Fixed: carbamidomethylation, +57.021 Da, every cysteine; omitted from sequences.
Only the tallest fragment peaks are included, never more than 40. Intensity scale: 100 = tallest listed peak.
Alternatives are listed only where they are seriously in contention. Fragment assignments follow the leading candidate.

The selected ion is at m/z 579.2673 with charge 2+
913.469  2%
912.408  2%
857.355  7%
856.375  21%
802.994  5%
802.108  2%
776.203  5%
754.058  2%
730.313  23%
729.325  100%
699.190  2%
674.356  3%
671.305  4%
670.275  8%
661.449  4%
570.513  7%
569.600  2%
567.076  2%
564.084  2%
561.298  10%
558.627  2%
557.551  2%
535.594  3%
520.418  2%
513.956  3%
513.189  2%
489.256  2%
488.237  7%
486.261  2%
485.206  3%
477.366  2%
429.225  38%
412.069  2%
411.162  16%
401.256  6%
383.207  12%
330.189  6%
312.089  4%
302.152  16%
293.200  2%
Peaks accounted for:
y2 +PW	302.152
y3 +W	488.237
y6 +PGS	729.325
b8	856.375
Peptide call: EEAVPGSWPW, 45%; alternatively something else, 55%
Neutral mass: 1156.520 Da

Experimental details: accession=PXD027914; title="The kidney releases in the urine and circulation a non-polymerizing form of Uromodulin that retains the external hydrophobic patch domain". Taxon: Homo sapiens. The sample: method: Orbitrap Fusion Lumos, chymotrypsin digest, CID. Proteolytic enzyme: chymotrypsin. Frag. method: CID.